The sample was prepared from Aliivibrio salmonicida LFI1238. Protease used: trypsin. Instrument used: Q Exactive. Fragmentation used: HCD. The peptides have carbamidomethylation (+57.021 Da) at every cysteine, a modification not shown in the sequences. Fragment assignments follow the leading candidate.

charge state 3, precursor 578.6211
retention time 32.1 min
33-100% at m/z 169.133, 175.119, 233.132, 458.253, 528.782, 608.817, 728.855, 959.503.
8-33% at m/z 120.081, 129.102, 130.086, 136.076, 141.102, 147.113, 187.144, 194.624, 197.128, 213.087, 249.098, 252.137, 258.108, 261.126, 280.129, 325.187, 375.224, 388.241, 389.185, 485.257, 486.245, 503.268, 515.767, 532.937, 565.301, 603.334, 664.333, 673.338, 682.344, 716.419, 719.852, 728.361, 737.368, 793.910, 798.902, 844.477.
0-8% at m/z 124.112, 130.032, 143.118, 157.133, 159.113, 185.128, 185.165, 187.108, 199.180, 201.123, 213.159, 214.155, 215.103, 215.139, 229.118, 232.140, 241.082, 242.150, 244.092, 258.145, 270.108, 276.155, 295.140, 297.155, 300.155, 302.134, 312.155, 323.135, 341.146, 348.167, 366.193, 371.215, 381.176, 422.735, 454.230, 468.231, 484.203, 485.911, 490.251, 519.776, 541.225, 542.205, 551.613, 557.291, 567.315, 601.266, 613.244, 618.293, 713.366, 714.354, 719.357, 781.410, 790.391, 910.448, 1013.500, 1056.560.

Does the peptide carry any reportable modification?
Yes - oxidation on M1 and deamidation on N12.

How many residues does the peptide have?
Its length is 15 residues.

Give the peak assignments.
ion	m/z
int AL-CO	157.133
int SV-CO	159.113
y1	175.119
int AL	185.128
int SV	187.108
y3++	194.624
b2-CH4SO	197.128
int LD-CO	201.123
int LQ-CO	214.155
int VD	215.103
int LD	229.118
a2	233.132
int LQ	242.150
y4++	252.137
int QE	258.108
b2	261.126
int DAL	300.155
int SVD	302.134
b3-CH4SO	325.187
y6++	366.193
y3-NH3	371.215
y3	388.241
b3	389.185
y7++	422.735
b4-CH4SO	454.230
y8++	458.253
y4-H2O	485.257
y4-NH3	486.245
y4	503.268
y9++	515.767
precursor-CH4SO+++	557.291
y10++	565.301
y5-NH3	601.266
y11++	608.817
y5	618.293
y12-H2O++	664.333
y12++	673.338
y6-H2O	713.366
y6-NH3	714.354
y13-H2O++	728.361
y13-NH3++	728.855
y13++	737.368
y14++	793.910
y9-NH3	1013.500

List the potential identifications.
{"M[Oxidation]LQESVDALLDN[Deamidated]GRR": "99%"}

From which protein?
DNA-directed RNA polymerase subunit beta' (rpoC, B6ENR2), residues 298 to 312.